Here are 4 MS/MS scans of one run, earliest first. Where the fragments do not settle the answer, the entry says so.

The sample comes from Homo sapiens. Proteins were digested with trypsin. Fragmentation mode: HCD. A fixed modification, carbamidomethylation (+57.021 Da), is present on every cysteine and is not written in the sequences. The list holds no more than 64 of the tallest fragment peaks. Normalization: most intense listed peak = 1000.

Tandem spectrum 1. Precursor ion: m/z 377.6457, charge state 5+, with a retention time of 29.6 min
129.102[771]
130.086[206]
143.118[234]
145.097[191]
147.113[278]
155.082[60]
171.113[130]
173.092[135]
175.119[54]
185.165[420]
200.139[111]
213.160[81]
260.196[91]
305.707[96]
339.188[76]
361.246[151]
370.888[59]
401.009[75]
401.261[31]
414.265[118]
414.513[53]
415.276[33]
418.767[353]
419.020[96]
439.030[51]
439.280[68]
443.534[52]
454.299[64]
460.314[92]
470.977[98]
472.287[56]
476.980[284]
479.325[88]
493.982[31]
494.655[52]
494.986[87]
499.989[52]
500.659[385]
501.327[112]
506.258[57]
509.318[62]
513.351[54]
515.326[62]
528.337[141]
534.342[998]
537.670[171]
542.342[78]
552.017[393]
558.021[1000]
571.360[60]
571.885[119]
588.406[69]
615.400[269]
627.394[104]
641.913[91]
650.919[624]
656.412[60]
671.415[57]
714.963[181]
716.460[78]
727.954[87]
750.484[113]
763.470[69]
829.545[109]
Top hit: IVATAKASGKKLQKVTLK (secure, 99%)
Assignments: 147.11 is y1 +K | 260.20 is y2 +L | 361.25 is y3 +T | 460.31 is y4 +V | 588.41 is y5 +K | 716.46 is y6 +Q | 829.55 is y7 +L | 415.28 is y7 2+ | 479.33 is y8 2+ +K | 571.89 is y10 2+ +GK | 615.40 is y11 2+ +S | 650.92 is y12 2+ +A | 714.96 is y13 2+ +K | 476.98 is y13 3+ | 750.48 is y14 2+ +A | 500.66 is y14 3+ | 534.34 is y15 3+ +T | 558.02 is y16 3+ +A | 213.16 is b2 +IV | 528.34 is b11 2+ | 542.34 is b16 3+ | 129.10 is y1-H2O | 130.09 is y1-NH3 | 641.91 is y12-H2O 2+ | 185.17 is a2 | 143.12 is VA-CO internal | 145.10 is AT-CO internal | 155.08 is AT-H2O internal | 171.11 is VA internal | 173.09 is AT internal | 200.14 is AK internal

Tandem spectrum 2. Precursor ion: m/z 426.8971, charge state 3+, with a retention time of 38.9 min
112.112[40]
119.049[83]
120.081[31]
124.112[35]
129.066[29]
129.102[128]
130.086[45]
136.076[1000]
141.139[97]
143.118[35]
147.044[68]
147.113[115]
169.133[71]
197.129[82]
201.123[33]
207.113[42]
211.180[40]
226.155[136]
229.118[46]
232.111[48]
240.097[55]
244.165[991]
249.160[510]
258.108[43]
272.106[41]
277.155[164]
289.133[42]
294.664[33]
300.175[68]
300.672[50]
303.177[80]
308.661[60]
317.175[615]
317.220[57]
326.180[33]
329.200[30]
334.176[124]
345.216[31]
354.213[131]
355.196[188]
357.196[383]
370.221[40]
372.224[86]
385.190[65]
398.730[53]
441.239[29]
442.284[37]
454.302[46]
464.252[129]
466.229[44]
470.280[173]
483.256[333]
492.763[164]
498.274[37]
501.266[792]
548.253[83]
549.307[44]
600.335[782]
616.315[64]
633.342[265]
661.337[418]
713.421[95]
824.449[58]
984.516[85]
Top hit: YLGMTLVEQPK (secure, 99%)
Assignments: 147.11 is y1 +K | 244.17 is y2 +P | 372.22 is y3 +Q | 501.27 is y4 +E | 600.34 is y5 +V | 300.67 is y5 2+ | 713.42 is y6 +L | 277.16 is b2 +YL | 334.18 is b3 +G | 129.10 is y1-H2O | 130.09 is y1-NH3 | 226.16 is y2-H2O | 354.21 is y3-H2O | 355.20 is y3-NH3 | 483.26 is y4-H2O | 398.73 is y7-H2O 2+ | 464.25 is y8-H2O 2+ | 984.52 is y9-H2O | 492.76 is y9-H2O 2+ | 549.31 is y10-H2O 2+ | 548.25 is b5-H2O | 661.34 is b6-H2O | 249.16 is a2 | 201.12 is VE-CO internal | 229.12 is VE internal | 240.10 is EQ-H2O internal | 258.11 is EQ internal | 136.08 is imm Y

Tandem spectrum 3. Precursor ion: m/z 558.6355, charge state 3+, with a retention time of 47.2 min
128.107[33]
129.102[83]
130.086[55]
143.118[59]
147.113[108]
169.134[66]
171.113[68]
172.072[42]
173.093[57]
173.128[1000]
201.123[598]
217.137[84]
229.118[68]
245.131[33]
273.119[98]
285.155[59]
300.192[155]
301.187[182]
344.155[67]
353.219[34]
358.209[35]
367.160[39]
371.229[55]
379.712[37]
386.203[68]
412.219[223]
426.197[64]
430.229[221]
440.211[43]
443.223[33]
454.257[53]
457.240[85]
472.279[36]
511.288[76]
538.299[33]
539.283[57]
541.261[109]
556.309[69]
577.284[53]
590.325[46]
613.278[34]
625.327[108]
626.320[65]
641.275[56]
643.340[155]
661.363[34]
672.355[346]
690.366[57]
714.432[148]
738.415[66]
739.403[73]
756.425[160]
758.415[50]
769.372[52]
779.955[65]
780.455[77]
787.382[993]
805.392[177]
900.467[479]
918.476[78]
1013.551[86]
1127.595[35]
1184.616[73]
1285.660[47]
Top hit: SLVATGNLLDLEETAK (secure, 99%)
Assignments: 147.11 is y1 +K | 577.28 is y5 | 690.37 is y6 +L | 805.39 is y7 +D | 918.48 is y8 +L | 201.12 is b2 +SL | 300.19 is b3 +V | 371.23 is b4 +A | 472.28 is b5 +T | 643.34 is b7 +GN | 756.43 is b8 +L | 129.10 is y1-H2O | 130.09 is y1-NH3 | 301.19 is y3-H2O | 430.23 is y4-H2O | 672.36 is y6-H2O | 787.38 is y7-H2O | 900.47 is y8-H2O | 1013.55 is y9-H2O | 1127.60 is y10-H2O | 1184.62 is y11-H2O | 1285.66 is y12-H2O | 353.22 is b4-H2O | 511.29 is b6-H2O | 625.33 is b7-H2O | 626.32 is b7-NH3 | 738.42 is b8-H2O | 739.40 is b8-NH3 | 173.13 is a2 | 143.12 is VA-CO internal | 171.11 is VA internal | 172.07 is GN internal | 173.09 is AT internal | 229.12 is LD internal | 273.12 is TGN internal | 285.16 is GNL internal | 344.16 is ATGN internal | 386.20 is TGNL internal

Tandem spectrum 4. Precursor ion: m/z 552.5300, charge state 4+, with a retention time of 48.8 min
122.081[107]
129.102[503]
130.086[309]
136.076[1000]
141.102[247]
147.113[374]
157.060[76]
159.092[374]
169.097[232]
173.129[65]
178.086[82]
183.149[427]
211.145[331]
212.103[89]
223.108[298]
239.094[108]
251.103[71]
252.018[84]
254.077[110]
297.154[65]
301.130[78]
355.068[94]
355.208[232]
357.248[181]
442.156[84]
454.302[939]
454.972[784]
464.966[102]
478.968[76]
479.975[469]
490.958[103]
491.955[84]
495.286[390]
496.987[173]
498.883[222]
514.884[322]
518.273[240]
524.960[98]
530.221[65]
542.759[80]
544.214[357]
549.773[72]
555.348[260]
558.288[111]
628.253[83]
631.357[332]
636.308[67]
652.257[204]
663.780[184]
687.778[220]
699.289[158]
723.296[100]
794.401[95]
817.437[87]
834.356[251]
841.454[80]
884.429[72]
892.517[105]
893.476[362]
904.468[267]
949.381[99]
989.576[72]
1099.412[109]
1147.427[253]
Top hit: YSTTWKPLN[+0.9840]PNSWLYHAK (favoured, 65%); else YSTTWKPLNPNSWLYHAK as its M+1 isotope (outside chance, 20%)
Assignments (first sequence): 147.11 is y1 +K | 355.21 is y3 +HA | 518.27 is y4 +Y | 631.36 is y5 +L | 817.44 is y6 +W | 904.47 is y7 +S | 558.29 is y9 2+ +PN | 251.10 is b2 +YS | 129.10 is y1-H2O | 130.09 is y1-NH3 | 549.77 is y9-NH3 2+ | 223.11 is a2 | 136.08 is imm Y | 159.09 is imm W